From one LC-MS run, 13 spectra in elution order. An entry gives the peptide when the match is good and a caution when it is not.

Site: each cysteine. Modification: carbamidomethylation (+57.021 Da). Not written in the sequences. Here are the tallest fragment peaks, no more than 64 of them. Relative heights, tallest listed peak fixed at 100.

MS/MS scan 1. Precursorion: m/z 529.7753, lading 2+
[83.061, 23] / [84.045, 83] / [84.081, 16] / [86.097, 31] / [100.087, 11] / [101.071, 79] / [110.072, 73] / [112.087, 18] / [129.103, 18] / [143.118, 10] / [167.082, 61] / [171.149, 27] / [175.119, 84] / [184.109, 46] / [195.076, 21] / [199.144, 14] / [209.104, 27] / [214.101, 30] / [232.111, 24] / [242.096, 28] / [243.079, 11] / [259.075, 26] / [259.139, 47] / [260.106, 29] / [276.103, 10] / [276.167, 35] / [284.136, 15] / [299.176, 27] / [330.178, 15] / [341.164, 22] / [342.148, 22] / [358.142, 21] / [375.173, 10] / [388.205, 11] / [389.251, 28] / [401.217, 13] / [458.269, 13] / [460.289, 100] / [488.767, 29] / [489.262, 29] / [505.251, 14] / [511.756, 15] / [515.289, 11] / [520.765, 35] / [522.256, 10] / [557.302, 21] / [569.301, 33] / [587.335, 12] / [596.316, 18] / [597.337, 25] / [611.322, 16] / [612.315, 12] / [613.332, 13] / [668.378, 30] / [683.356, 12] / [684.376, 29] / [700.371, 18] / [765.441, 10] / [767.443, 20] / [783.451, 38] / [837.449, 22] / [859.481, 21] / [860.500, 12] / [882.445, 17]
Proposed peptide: unassigned

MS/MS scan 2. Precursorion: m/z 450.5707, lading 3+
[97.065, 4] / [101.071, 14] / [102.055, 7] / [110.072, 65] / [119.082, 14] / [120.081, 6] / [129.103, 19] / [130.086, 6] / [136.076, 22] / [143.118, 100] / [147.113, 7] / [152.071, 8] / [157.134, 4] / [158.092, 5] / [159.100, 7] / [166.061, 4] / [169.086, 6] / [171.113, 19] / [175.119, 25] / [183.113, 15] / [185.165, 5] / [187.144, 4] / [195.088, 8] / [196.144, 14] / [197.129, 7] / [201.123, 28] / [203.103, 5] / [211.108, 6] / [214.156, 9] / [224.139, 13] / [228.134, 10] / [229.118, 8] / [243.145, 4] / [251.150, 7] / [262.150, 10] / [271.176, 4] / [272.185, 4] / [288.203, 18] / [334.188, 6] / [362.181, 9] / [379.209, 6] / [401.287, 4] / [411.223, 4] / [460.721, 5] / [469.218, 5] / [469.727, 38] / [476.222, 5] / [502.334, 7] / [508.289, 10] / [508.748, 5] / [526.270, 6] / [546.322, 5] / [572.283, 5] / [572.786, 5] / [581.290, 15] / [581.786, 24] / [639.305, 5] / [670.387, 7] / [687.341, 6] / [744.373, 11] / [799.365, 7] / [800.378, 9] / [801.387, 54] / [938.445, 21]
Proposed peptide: no confident match

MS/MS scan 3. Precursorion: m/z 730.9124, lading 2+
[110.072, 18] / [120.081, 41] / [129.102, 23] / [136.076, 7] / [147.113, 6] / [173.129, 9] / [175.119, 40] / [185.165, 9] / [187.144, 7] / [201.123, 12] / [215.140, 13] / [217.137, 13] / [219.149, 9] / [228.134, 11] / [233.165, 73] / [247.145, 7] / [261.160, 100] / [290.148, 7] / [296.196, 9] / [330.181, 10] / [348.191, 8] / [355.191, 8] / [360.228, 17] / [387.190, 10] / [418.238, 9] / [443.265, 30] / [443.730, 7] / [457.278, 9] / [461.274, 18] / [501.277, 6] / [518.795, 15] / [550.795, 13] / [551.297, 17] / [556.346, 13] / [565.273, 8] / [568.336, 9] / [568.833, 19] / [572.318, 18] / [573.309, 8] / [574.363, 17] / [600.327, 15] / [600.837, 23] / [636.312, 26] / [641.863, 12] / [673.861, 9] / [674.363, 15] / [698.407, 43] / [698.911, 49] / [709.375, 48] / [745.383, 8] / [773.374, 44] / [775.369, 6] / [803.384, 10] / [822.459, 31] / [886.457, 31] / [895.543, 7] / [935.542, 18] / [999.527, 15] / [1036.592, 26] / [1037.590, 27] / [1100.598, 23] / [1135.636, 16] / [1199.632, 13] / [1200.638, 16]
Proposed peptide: IFVTLLHAM(ox)KDR with an M+1 precursor
Reliability: very high
Calculated monoisotopic mass: 1458.8017 Da | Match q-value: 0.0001 | Taxon: Anaerostipes caccae
Interpreted peaks:
b2 261.160
a2 233.165
prec-CH4SO 2+ isotope 698.911
y6-CH4SO 709.375
y6 773.374
prec-CH4SO 2+ 698.407
imm(F) 120.081
y1 175.119
y7-CH4SO 822.459
y7 886.457
b4-H2O 443.265
y9-CH4SO isotope 1037.590
y9-CH4SO 1036.592
y5 636.312
y9 1100.598
y10-CH4SO 2+ isotope 568.833
b4 461.274
imm(H) 110.072
y5-CH4SO 572.318
y8-CH4SO 935.542
b3 360.228
b5 574.363
y9 2+ isotope 551.297
y9-CH4SO 2+ 518.795
y10 2+ 600.327
y11 2+ isotope 674.363
y8 999.527
y9 2+ 550.795
int. TL 215.140
b5-H2O 556.346
int. VT 201.123
y11-CH4SO 2+ 641.863
y6 2+ 387.190
int. FVT-H2O 330.181
int. VT-CO 173.129
y3 418.238
int. FV-CO 219.149
y11 2+ 673.861
y10-CH4SO 2+ 568.336
int. FVT 348.191
y4 565.273
y6-CH4SO 2+ 355.191
int. FV 247.145
y7 2+ 443.730
y2 290.148
int. TL-CO 187.144
b8 895.543
y4-CH4SO 501.277

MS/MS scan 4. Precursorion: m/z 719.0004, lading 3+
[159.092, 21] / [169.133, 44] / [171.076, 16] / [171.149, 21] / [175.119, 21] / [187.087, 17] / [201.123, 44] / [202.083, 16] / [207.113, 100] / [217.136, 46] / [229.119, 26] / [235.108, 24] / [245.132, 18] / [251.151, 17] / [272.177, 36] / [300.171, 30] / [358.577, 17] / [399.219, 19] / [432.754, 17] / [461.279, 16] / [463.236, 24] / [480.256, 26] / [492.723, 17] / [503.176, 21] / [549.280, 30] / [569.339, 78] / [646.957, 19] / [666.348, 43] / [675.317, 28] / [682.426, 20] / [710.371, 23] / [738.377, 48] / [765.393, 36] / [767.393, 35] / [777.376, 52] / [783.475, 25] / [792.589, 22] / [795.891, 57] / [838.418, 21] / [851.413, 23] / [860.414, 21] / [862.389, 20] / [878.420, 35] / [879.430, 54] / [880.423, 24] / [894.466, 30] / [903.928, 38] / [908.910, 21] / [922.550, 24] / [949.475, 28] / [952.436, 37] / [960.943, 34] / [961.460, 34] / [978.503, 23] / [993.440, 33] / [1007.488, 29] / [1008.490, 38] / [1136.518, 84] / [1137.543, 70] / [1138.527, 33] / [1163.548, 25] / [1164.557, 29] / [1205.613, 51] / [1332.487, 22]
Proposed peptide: AYNSEN(deam)GNVNLFRPDMNAK
Reliability: high
Calculated monoisotopic mass: 2153.9800 Da | Mass error: -0.3 ppm | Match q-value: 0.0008 | Taxon: Anaerostipes caccae
Interpreted peaks:
a2 207.113
y14 2+ 795.891
y10 1205.613
y13 2+ 738.377
y2-NH3 201.123
y16 2+ 903.928
y17-NH3 2+ 952.436
y17 2+ 960.943
y8-NH3 961.460
y6 675.317
b2 235.108
y4 463.236
y15-H2O 2+ 851.413
y15 2+ 860.414

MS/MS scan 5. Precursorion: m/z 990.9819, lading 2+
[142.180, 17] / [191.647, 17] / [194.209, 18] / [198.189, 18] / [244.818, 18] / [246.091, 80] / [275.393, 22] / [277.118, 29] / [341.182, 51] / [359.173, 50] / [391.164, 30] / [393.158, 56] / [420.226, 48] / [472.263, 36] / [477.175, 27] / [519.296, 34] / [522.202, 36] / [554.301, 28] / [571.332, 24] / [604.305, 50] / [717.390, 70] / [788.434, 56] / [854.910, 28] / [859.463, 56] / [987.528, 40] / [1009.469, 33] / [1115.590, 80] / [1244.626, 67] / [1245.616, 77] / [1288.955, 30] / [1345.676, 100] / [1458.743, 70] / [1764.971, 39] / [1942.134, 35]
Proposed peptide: MNFELTEQQAAIQETAR with an M+1 precursor
Reliability: very high
Calculated monoisotopic mass: 1978.9418 Da | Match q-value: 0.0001 | Taxon: Anaerostipes caccae
Interpreted peaks:
y12 1345.676
b2 246.091
y10 1115.590
y13 1458.743
y6 717.390
y11 1244.626
y7 788.434
y8 859.463
b3 393.158
y5 604.305
y9 987.528
b4 522.202
int. NFE 391.164
int. FE 277.118

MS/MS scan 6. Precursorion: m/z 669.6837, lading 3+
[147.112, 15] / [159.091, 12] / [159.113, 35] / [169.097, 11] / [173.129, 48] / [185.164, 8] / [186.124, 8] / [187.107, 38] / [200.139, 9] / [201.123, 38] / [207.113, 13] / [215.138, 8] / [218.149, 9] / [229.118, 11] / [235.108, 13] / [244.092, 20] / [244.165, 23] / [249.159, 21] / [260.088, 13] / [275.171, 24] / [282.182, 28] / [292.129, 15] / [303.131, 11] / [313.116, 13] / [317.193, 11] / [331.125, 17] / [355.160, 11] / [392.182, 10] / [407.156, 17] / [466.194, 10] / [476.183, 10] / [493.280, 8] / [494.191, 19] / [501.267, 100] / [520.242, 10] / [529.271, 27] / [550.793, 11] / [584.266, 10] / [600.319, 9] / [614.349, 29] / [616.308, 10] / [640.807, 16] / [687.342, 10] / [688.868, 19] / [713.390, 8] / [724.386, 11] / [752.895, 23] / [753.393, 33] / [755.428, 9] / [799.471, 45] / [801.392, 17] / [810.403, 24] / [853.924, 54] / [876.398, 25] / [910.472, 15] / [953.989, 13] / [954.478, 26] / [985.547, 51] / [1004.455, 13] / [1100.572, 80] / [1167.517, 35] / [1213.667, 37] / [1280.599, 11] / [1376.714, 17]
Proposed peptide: VSLSDGAYIDWGKLPEGAK with an M+1 precursor
Reliability: very high
Calculated monoisotopic mass: 2005.0157 Da | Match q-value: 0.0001 | Taxon: Anaerostipes caccae
Interpreted peaks:
y5 501.267
y10 1100.572
y16 2+ 853.924
y9 985.547
y8 799.471
b2 187.107
y2-NH3 201.123
y11 1213.667
a2 159.113
b14 2+ 753.393
y6 614.349
b3-H2O 282.182
y3 275.171
y15 2+ 810.403
y14 2+ 752.895
int. DGA 244.092
y12 2+ 688.868
int. SDGA 331.125
y12 1376.714
int. DGAY 407.156
y15-H2O 2+ 801.392
y17 2+ 910.472
int. GAY 292.129
y1 147.112
int. SDG 260.088
int. AY 235.108
int. AY-CO 207.113
y18 2+ 953.989
imm(W) 159.091
b2-H2O 169.097
int. PEGA 355.160
y13 2+ 724.386
int. ID 229.118
y10 2+ 550.793
int. YID 392.182
y2-H2O 200.139
y2 218.149
int. GK 186.124
y9 2+ 493.280

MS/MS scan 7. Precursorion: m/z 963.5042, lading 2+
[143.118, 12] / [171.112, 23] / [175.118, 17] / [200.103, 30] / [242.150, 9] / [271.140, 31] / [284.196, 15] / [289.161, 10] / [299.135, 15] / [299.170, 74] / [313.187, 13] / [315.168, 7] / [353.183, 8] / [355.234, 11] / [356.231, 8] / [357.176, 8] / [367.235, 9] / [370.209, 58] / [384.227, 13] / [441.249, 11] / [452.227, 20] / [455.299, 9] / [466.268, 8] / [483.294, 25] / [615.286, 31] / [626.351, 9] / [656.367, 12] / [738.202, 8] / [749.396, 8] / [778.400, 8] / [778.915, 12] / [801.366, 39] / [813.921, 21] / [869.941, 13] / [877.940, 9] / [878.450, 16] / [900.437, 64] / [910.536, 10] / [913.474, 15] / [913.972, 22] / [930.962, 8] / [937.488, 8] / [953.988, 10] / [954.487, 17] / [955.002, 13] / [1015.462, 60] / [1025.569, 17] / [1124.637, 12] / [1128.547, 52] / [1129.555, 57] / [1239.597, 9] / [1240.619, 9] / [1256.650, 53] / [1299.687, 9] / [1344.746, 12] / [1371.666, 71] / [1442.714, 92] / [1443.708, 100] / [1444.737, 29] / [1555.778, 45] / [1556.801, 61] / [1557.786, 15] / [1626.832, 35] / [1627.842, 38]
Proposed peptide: VAQALADKLDVWYYNR with an M+1 precursor
Reliability: very high
Calculated monoisotopic mass: 1923.9843 Da | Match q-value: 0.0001 | Taxon: Anaerostipes caccae
Interpreted peaks:
y11 isotope 1443.708
y11 1442.714
b3 299.170
y10 1371.666
y6 900.437
y7 1015.462
b4 370.209
y8 isotope 1129.555
y9 1256.650
y8 1128.547
y12 1555.778
y5 801.366
y13 isotope 1627.842
y13 1626.832
int. AQA 271.140
y4 615.286
int. AQ 200.103
b5 483.294
b2 171.112
y15 2+ isotope 913.972
y13 2+ 813.921
y3 452.227
y1 175.118
prec-NH3 2+ 954.487
b10 1025.569
y15 2+ 913.474
int. QAL 313.187
int. AQAL 384.227
a2 143.118
b11 1124.637
prec-H2O 2+ 953.988
b9 910.536
y2 289.161
a5 455.299
y14 2+ 877.940
y9-NH3 1239.597
b4-NH3 353.183
y12 2+ 778.400
b5-NH3 466.268
int. ADK 315.168

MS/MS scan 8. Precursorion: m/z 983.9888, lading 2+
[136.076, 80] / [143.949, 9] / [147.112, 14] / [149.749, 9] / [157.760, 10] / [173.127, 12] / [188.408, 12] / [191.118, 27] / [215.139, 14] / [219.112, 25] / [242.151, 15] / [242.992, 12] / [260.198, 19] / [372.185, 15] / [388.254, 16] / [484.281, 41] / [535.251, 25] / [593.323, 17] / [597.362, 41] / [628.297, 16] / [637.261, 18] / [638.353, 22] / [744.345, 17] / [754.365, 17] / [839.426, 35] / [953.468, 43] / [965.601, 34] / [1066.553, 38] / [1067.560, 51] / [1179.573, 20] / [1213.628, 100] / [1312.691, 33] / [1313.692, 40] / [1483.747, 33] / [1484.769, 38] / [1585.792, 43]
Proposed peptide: FAYTGNVFLNNSSYQLK with an M+1 precursor
Reliability: high
Calculated monoisotopic mass: 1964.9632 Da | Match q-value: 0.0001 | Taxon: Anaerostipes caccae
Interpreted peaks:
y10 1213.628
imm(Y) 136.076
y9 isotope 1067.560
y8 953.468
y11 isotope 1313.692
y9 1066.553
y7 839.426
y11 1312.691
y13 1483.747
a2 191.118
b2 219.112
y5 638.353
y2 260.198
b6-NH3 637.261
y3 388.254
int. QL 242.151
int. TGNV 372.185
y1 147.112

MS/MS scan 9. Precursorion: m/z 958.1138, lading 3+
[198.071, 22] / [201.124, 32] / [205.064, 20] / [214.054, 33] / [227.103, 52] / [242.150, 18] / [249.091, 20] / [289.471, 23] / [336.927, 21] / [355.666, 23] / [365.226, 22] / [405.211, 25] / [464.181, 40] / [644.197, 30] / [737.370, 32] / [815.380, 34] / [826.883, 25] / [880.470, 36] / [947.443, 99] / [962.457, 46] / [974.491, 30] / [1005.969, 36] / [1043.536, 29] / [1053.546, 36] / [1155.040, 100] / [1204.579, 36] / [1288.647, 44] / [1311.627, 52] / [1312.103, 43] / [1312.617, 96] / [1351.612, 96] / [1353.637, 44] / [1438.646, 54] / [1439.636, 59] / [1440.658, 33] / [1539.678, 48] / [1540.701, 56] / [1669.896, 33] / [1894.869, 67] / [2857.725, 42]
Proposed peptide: TM(ox)SGAVWLDPEKTSPYEFYQYWR with an M+2 precursor
Reliability: high
Calculated monoisotopic mass: 2869.3058 Da | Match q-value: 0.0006 | Taxon: Anaerostipes caccae
Interpreted peaks:
y14 2+ 947.443
y9 1351.612
y10 1438.646
y21 2+ 1311.627
y11 1539.678
y6 962.457
b5 464.181
y5 815.380
b2 249.091

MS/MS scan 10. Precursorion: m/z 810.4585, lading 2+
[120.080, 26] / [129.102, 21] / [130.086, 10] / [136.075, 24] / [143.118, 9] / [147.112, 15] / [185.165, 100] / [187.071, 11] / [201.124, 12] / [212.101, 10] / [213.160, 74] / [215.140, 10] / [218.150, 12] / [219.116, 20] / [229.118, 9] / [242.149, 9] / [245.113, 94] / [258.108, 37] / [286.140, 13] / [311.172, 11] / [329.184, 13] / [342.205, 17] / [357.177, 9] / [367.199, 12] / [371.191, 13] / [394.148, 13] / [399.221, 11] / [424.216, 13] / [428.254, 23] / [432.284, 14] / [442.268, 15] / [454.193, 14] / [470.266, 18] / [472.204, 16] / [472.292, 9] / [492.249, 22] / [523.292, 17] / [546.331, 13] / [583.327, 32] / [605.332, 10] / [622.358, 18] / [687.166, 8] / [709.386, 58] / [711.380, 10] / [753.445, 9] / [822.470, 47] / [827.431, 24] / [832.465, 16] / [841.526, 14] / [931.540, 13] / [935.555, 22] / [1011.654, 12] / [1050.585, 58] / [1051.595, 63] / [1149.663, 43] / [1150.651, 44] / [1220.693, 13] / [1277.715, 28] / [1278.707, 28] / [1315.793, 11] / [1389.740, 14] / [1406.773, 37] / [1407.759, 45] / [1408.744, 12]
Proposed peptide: LVEGAVDIIYNTLAK with an M+1 precursor
Reliability: very high
Calculated monoisotopic mass: 1617.8978 Da | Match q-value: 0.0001 | Taxon: Anaerostipes caccae
Interpreted peaks:
a2 185.165
b2 213.160
y9 isotope 1051.595
y9 1050.585
y6 709.386
y7 822.470
y10 1149.663
int. EGA 258.108
y13 1406.773
y12 1277.715
imm(Y) 136.075
y8 935.555
int. IYNT 492.249
y1-H2O 129.102
b5 470.266
b3 342.205
a5 442.268
y1 147.112
y4 432.284
y13-NH3 1389.740
int. VEG 286.140
int. NTL 329.184
y5 546.331
y11 1220.693
y2-NH3 201.124
y2 218.150
int. EG 187.071
b4 399.221
int. NTL-H2O 311.172
int. TL 215.140
y1-NH3 130.086
int. VEGA 357.177
int. VE 229.118

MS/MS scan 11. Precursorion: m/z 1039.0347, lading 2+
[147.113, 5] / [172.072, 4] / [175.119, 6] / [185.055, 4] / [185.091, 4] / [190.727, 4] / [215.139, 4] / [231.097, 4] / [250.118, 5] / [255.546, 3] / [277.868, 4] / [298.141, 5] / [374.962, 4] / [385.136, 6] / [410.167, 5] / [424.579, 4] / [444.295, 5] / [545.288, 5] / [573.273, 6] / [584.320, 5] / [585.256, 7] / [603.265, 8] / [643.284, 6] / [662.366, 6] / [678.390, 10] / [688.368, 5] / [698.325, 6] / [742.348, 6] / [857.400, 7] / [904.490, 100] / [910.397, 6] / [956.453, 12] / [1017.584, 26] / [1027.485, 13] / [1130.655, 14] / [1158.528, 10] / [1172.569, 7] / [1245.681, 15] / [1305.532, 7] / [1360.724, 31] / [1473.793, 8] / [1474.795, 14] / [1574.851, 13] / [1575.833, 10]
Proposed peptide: LSN(deam)GETLDDLLPEAYAVVR with an M+1 precursor
Reliability: high
Calculated monoisotopic mass: 2075.0423 Da | Taxon: Anaerostipes caccae
Interpreted peaks:
y8 904.490
y12 1360.724
y9 1017.584
y11 1245.681
y13 isotope 1474.795
y10 1130.655
y14 1574.851
y6 678.390
y13 1473.793
b6 603.265
b11 1172.569
b6-H2O 585.256
y1 175.119
b7-H2O 698.325
y4 444.295
b3-H2O 298.141
int. TL 215.139
int. ET 231.097

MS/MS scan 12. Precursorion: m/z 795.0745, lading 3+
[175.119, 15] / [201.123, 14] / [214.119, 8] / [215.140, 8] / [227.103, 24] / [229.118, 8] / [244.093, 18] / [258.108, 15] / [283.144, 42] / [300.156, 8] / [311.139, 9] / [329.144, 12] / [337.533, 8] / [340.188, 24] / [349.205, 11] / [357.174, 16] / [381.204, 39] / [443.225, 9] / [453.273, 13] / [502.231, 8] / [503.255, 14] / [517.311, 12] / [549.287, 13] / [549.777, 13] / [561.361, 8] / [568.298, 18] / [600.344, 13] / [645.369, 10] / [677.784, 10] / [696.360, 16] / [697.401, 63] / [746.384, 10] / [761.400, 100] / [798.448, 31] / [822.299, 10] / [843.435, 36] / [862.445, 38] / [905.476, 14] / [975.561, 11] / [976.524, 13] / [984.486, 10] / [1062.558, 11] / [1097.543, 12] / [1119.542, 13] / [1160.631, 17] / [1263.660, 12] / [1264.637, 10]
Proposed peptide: YFPELIDQISNSLTPM(ox)VATAR with an M+1 precursor
Reliability: high
Calculated monoisotopic mass: 2381.1937 Da | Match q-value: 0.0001 | Taxon: Anaerostipes caccae
Interpreted peaks:
y7 761.400
y7-CH4SO 697.401
a2 283.144
y7 2+ 381.204
y8 862.445
y8-CH4SO 798.448
int. PEL 340.188
int. PELID 568.298
int. IDQ 357.174
int. PELIDQ 696.360
y1 175.119
y6-CH4SO 600.344
int. PELI 453.273
y5 517.311
y7-CH4SO 2+ 349.205
y10 1062.558
b2 311.139
int. QISN 443.225

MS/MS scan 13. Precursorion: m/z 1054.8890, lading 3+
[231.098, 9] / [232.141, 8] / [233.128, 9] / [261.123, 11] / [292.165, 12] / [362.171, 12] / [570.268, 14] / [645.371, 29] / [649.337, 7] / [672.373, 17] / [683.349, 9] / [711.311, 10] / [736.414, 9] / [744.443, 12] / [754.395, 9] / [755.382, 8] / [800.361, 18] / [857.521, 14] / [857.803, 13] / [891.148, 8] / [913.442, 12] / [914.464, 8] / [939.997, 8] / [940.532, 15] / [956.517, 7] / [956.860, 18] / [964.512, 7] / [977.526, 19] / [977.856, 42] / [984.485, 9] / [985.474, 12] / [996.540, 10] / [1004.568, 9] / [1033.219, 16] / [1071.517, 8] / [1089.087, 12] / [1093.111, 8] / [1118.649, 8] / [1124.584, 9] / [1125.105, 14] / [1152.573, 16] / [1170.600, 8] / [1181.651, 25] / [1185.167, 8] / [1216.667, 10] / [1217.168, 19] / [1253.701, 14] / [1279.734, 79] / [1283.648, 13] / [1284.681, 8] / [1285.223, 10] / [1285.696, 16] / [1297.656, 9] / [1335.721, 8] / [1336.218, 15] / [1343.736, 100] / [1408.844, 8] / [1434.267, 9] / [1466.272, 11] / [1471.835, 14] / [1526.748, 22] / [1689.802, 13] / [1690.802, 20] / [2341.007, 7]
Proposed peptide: TEPYTHALASVIN(deam)EYKPEIM(ox)LVGATAIGR with an M+1 precursor
Reliability: moderate
Not ruled out: TEPYTHALASVINEYKPEIM(ox)LVGATAIGR with an M+2 precursor, very low
The 1 Da shift has two readings: isotope or deamidation.
Taxon: Anaerostipes caccae
Interpreted peaks, assuming the first:
y13 1343.736
y27 3+ 977.856
y7 645.371
y22 2+ 1181.651
b15 1690.802
y23 2+ 1217.168
b7 800.361
y13 2+ 672.373
b11-H2O 1152.573
prec-CH4SO 3+ 1033.219
y24 2+ 1285.696
y25 2+ 1336.218
y21 2+ 1125.105
y24-CH4SO 2+ 1253.701
int. PYTHA 570.268
y14 1471.835
y9 857.521
b12 1283.648
int. YK 292.165
int. PYT 362.171
b8 913.442
y8 744.443
int. PY 261.123
y27 2+ 1466.272
y18 2+ 996.540
b6-H2O 711.311
b2 231.098
b9 984.485
y14 2+ 736.414
int. PY-CO 233.128
y27-CH4SO 2+ 1434.267
y10 1004.568
y23-CH4SO 2+ 1185.167
b11 1170.600
y2 232.141
b10 1071.517
y17 2+ 939.997

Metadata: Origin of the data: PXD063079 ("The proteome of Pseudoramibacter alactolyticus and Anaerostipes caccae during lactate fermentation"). The study's record names Anaerostipes caccae and Pseudoramibacter alactolyticus. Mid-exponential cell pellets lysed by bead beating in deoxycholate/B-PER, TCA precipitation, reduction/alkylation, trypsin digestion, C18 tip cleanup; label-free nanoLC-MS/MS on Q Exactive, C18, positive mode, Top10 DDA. Experimental condition: material: cells; time: mid-exponential phase. Proteins were proteolysed with trypsin. Data were collected with HCD fragmentation on Q Exactive.